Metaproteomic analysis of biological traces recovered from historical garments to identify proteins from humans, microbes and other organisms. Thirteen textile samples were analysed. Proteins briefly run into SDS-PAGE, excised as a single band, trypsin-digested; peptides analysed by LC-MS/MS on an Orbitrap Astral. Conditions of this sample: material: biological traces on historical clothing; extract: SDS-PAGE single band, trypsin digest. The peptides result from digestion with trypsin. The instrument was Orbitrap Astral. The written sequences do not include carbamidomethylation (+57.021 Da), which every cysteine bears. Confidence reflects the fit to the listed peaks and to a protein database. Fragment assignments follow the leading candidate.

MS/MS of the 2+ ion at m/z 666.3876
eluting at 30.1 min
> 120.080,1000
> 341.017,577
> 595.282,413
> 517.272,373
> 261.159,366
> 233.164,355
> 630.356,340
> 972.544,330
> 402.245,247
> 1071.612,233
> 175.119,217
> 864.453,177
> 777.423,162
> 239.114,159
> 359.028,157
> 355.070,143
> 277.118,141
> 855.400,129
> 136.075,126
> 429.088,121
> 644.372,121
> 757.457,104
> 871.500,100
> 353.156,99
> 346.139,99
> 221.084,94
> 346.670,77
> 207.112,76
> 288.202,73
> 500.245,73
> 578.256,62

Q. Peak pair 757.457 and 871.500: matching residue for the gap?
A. Subtraction gives 114.043, which matches the residue mass of asparagine (N) (114.043).

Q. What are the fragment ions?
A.
175.12  y1 +R
288.20  y2 +I
644.37  y5 +EQV
757.46  y6 +L
871.50  y7 +N
972.54  y8 +T
1071.61  y9 +V
261.16  b2 +IF
233.16  a2
120.08  imm F

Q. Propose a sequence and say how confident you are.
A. IFVTNLEQVIR
Confidence: very strong, 99%